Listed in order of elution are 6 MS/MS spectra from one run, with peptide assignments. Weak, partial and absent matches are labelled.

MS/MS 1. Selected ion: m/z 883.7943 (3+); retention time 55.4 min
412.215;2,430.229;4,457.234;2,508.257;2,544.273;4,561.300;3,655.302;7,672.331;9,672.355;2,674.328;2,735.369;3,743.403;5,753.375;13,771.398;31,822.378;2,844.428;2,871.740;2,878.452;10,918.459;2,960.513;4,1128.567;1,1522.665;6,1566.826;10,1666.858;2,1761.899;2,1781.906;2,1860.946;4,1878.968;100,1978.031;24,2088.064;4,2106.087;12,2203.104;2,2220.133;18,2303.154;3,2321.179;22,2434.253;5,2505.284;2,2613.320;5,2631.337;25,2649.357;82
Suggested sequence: SGALTNQVPNTPASTHISVTGEQLAR (0.90)
Chemical formula: C111H185N35O40; Bond coverage: 10 of 25
Peak labels: 412.215 b5-H2O; 430.229 b5; 544.273 b6; 655.302 b7-NH3; 672.331 b7; 743.403 a8; 771.398 b8; 960.513 y9; 1566.826 y15; 1781.906 y17; 1860.946 y18-H2O; 1878.968 y18; 1978.031 y19; 2088.064 y20-H2O; 2106.087 y20; 2203.104 y21-NH3; 2220.133 y21; 2303.154 y22-H2O; 2321.179 y22; 2434.253 y23; 2505.284 y24; 2649.357 p

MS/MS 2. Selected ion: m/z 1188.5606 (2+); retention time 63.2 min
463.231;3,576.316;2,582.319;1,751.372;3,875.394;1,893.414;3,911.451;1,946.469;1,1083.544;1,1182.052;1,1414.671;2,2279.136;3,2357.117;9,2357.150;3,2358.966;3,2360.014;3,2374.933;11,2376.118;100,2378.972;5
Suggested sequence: TYNTNAQVADSAGTATAYLC(+57.02)GVK (0.60) / other (0.40)
Peak labels: 463.231 y4; 576.316 y5; 875.394 b8-NH3; 911.451 y8; 1083.544 y10; 2376.118 p

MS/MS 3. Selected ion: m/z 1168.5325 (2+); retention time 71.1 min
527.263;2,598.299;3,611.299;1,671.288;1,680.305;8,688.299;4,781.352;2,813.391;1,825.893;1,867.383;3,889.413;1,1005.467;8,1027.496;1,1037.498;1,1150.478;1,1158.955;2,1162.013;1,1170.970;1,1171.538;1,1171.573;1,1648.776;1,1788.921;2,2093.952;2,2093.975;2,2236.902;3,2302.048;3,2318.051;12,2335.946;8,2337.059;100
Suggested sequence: LEEGMQPESALTTFTAQDPDR (0.60) / other (0.40)
Peak labels: 688.299 b6; 1648.776 y15; 2093.952 y19

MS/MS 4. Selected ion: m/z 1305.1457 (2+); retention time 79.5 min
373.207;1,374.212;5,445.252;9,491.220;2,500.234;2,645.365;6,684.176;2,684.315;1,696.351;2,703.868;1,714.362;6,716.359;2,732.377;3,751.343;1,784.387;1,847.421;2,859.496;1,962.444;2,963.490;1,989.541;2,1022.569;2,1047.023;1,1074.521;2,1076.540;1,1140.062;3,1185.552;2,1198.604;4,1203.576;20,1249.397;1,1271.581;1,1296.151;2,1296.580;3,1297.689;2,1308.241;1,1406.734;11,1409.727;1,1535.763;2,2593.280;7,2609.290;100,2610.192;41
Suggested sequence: DVTTTTLNDLEPGTEYTITVAAQR (0.90)
Chemical formula: C111H181N29O43; Bond coverage: 8 of 23
Peak labels: 374.212 y3; 445.252 y4; 500.234 b5-H2O; 645.365 y6; 703.868 y13++; 714.362 b7-H2O; 732.377 b7; 859.496 y8; 1022.569 y9; 1074.521 b10; 1185.552 b11-H2O; 1203.576 b11; 1296.151 p-H2O++; 1406.734 y13; 1535.763 y14; 2609.290 p

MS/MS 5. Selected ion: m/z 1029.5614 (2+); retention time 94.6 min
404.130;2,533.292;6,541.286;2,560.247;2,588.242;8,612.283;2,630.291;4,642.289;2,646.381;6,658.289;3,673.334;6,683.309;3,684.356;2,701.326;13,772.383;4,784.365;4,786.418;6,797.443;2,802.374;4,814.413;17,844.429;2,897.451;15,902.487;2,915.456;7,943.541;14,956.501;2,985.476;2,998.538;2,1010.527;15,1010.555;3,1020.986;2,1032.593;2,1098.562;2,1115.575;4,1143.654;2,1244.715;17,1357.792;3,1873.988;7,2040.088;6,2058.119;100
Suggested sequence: ALAGC(+57.02)DLLTISPSLLGELSK (0.90)
Chemical formula: C90H156N22O30S; Bond coverage: 8 of 19
Peak labels: 533.292 y5; 560.247 a6; 588.242 b6; 646.381 y6; 673.334 a7; 683.309 b7-H2O; 701.326 b7; 786.418 a8; 814.413 b8; 897.451 b9-H2O; 915.456 b9; 943.541 y9; 1010.527 b10-H2O; 1115.575 b11; 1143.654 y11; 1244.715 y12; 1357.792 y13; 1873.988 y18; 2058.119 p

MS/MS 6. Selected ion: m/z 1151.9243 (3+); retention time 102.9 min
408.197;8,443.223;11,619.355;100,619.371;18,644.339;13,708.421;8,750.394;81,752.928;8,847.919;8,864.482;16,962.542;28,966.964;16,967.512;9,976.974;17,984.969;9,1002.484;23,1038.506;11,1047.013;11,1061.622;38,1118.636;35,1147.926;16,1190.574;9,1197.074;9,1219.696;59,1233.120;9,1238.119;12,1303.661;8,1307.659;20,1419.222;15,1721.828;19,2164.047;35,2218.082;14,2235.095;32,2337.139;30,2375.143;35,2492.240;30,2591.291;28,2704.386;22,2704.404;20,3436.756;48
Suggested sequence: VAVSEVAHQASLDVDEAGATAAAATGVVLMPLSFR (0.90)
Chemical formula: C150H245N41O50S; Bond coverage: 11 of 34
Peak labels: 408.197 internal AHQA; 619.355 y5; 750.394 y6; 962.542 y8; 966.964 b20-H2O++; 1002.484 b21-H2O++; 1038.506 b22-NH3++; 1047.013 b22++; 1061.622 y9; 1118.636 y10; 1197.074 b26++; 1219.696 y11; 1238.119 b27-NH3++; 1307.659 b13; 1721.828 b17; 2164.047 b23; 2218.082 b24-NH3; 2235.095 b24; 2375.143 b26-H2O; 2492.240 b27; 2591.291 b28; 2704.386 b29

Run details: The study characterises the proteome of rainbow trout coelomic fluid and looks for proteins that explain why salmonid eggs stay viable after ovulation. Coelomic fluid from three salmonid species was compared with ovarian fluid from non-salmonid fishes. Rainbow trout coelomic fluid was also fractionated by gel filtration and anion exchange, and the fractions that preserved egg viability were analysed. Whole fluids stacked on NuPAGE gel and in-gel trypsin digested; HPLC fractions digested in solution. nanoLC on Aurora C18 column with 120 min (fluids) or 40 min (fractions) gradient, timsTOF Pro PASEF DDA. The proteins had been digested by trypsin. The mass spectrometer used for acquisition was timsTOF Pro.